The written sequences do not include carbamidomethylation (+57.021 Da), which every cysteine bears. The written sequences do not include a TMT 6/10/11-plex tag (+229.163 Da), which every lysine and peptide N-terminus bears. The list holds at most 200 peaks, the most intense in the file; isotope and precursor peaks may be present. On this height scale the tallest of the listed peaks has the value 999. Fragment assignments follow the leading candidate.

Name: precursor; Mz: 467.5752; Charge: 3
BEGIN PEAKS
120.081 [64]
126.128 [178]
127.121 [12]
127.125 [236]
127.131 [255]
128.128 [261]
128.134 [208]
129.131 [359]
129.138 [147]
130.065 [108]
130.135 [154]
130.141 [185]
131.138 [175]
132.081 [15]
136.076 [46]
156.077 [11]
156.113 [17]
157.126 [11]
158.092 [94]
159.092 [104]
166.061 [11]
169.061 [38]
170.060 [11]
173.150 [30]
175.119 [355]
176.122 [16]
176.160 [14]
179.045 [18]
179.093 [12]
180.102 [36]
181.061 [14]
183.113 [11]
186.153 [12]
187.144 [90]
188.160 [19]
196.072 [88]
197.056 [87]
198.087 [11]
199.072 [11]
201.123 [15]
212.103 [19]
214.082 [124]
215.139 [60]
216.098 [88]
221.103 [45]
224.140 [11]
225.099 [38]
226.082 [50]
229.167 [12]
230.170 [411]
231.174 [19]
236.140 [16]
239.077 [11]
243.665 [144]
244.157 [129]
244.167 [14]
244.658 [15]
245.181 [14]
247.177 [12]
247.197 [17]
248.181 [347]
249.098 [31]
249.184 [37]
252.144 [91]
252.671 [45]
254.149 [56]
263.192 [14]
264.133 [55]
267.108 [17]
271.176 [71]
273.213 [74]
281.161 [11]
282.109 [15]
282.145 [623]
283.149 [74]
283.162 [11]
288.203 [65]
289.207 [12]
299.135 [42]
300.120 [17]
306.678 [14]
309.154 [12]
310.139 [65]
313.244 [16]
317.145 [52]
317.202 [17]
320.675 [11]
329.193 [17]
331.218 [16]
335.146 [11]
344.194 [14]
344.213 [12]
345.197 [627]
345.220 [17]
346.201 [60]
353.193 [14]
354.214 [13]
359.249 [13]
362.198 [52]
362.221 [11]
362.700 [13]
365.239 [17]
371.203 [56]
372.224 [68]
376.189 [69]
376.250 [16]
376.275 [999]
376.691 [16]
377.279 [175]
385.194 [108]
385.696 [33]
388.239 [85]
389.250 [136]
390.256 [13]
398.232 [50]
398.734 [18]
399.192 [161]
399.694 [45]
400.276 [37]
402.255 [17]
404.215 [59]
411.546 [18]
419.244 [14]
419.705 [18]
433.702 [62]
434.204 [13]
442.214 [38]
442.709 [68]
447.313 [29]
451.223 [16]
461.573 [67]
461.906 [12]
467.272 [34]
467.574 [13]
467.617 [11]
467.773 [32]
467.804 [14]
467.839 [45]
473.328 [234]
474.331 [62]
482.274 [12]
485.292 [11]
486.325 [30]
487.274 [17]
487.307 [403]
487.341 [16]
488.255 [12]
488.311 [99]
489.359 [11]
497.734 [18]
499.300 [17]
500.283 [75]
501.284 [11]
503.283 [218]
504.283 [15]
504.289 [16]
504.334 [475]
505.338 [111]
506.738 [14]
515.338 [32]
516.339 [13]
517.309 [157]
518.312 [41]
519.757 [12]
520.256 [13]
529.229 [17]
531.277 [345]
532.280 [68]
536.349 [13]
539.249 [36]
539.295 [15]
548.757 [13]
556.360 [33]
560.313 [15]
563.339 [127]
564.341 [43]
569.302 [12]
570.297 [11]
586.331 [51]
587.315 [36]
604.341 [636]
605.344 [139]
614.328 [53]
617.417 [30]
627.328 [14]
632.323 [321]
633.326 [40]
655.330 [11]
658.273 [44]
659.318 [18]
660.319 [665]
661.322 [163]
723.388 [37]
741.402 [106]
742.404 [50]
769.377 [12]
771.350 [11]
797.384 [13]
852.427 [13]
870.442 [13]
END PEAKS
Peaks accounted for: 175.119 is y1 +R, 288.203 is y2 +L, 389.250 is y3 +T, 517.309 is y4 +Q, 604.341 is y5 +S, 741.402 is y6 +H, 371.203 is y6++, 870.442 is y7 +E, 345.197 is b1 +D, 531.277 is b2 +W, 660.319 is b3 +E, 797.384 is b4 +H, 399.192 is b4++, 442.709 is b5++ +S, 506.738 is b6++ +Q, 158.092 is y1-NH3, 271.176 is y2-NH3, 372.224 is y3-NH3, 499.300 is y4-H2O, 500.283 is y4-NH3, 586.331 is y5-H2O, 587.315 is y5-NH3, 723.388 is y6-H2O, 362.198 is y6-H2O++, 852.427 is y7-H2O, 519.757 is y8-H2O++, 520.256 is y8-NH3++, 433.702 is b5-H2O++, 497.734 is b6-H2O++, 317.202 is a1, 503.283 is a2, 632.323 is a3, 461.573 is precursor-H2O+++, 467.574 is precursor+++, 187.144 is TL-CO internal, 198.087 is SQ-H2O internal, 215.139 is TL internal, 216.098 is SQ internal, 225.099 is HS internal, 249.098 is EH-H2O internal, 267.108 is EH internal, 299.135 is SQT-H2O internal, 317.145 is SQT internal, 159.092 is imm W, 230.170 is tag ion, 126.128 is tag reporter, 127.121 is tag reporter, 127.125 is tag reporter, 127.131 is tag reporter, 128.128 is tag reporter, 128.134 is tag reporter, 129.131 is tag reporter, 129.138 is tag reporter, 130.135 is tag reporter, 130.141 is tag reporter, 131.138 is tag reporter, 176.122 is y1 M+1, 231.174 is tag ion M+1, 289.207 is y2 M+1, 346.201 is b1 M+1, 362.700 is y6-H2O++ M+1, 390.256 is y3 M+1, 399.694 is b4++ M+1, 434.204 is b5-H2O++ M+1, 461.906 is precursor-H2O+++ M+1, 501.284 is y4-NH3 M+1, 504.283 is a2 M+1, 504.289 is a2 M+1, 518.312 is y4 M+1, 532.280 is b2 M+1, 605.344 is y5 M+1, 633.326 is a3 M+1, 661.322 is b3 M+1, 742.404 is y6 M+1
Assignment: DWEHSQTLR (prob. 99%)
Modifications: only the fixed ones
Chemical formula: C58[13C]4H94N17[15N]O19
Share of listed intensity explained: 55%
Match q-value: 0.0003
Protein's organism: Homo sapiens
Precursor neutral mass: 1399.704 Da
Residues whose order the peaks leave open: none

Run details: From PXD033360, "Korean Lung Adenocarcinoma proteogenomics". Source organism: Homo sapiens. Proteolysis: trypsin. These are HCD spectra acquired on Q Exactive.